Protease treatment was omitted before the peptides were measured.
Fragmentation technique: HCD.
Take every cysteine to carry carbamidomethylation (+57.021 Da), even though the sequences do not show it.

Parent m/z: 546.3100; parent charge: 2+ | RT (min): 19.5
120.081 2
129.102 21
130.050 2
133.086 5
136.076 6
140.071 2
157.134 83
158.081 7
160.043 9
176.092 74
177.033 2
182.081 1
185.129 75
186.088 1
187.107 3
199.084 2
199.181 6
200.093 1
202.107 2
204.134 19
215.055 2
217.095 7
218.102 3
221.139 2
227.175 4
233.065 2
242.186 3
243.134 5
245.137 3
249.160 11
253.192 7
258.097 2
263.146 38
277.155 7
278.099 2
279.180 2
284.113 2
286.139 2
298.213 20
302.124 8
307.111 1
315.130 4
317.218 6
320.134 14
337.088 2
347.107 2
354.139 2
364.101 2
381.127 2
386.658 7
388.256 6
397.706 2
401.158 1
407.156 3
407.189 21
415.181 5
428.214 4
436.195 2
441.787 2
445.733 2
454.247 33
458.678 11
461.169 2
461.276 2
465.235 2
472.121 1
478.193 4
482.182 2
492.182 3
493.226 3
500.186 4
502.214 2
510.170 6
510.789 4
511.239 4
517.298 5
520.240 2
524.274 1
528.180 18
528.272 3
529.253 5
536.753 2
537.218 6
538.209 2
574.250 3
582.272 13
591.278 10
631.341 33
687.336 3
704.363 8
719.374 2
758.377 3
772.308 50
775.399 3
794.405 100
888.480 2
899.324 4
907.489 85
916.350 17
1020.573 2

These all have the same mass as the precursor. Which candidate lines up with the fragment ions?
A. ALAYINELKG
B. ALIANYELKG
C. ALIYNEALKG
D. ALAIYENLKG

Choose C, ALIYNEALKG.

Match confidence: confident
Labelled peaks: {"imm Y": 136.08, "a2": 157.13, "b2": 185.13, "y2-17": 187.11, "LI-28 internal": 199.18, "y2": 204.13, "LI internal": 227.18, "LK internal": 242.19, "IY-28 internal": 249.16, "IY internal": 277.16, "b3": 298.21, "NEA internal": 315.13, "y3": 317.22, "y4": 388.26, "y7^2+": 397.71, "YNE internal": 407.16, "NEAL internal": 428.21, "y8-17^2+": 445.73, "y8^2+": 454.25, "b4": 461.28, "YNEA internal": 478.19, "y9^2+": 510.79, "y5": 517.30, "IYNE internal": 520.24, "y6": 631.34, "b6-17": 687.34, "b6": 704.36, "b7-17": 758.38, "b7": 775.40, "y7": 794.41, "b8": 888.48, "y8": 907.49, "y9": 1020.57}